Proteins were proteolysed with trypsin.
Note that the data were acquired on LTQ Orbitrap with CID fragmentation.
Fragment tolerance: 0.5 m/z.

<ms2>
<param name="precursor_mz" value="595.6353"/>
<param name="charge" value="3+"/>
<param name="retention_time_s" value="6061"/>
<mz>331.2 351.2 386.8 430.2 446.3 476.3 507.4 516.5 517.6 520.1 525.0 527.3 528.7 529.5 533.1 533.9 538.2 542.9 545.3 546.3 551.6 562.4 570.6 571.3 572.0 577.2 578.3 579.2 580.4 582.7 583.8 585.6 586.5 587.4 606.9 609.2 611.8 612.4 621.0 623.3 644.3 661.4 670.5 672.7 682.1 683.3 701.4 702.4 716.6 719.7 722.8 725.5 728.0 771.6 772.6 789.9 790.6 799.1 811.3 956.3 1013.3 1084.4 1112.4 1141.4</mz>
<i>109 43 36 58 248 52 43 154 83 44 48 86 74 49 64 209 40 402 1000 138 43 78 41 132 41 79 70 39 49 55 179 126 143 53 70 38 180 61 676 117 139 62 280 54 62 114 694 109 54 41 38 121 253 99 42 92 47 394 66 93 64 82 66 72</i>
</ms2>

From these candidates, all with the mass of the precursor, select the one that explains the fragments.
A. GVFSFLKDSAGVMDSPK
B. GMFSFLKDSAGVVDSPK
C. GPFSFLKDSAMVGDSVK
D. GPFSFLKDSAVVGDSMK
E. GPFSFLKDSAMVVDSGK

B, sequence GMFSFLKDSAGVVDSPK. b and y ion matches: 8 for A, 26 for B, 1 for C, 1 for D and 1 for E.

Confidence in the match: secure, 99%
Identified fragments: 331.2: y3; 351.2: y7^2; 386.8: y8^2; 430.2: y9^2; 446.3: y4; 507.4: b9^2; 533.9: b10-H2O^2; 542.9: b10^2; 545.3: y5; 546.3: y5+i; 571.3: b11^2; 611.8: b12-H2O^2; 621.0: b12^2; 644.3: y6; 670.5: b13^2; 682.1: y13^2; 683.3: b6; 701.4: y7; 702.4: y7+i; 725.5: y14^2; 728.0: b14^2; 771.6: b15^2; 789.9: y15-H2O^2; 799.1: y15^2; 1084.4: b10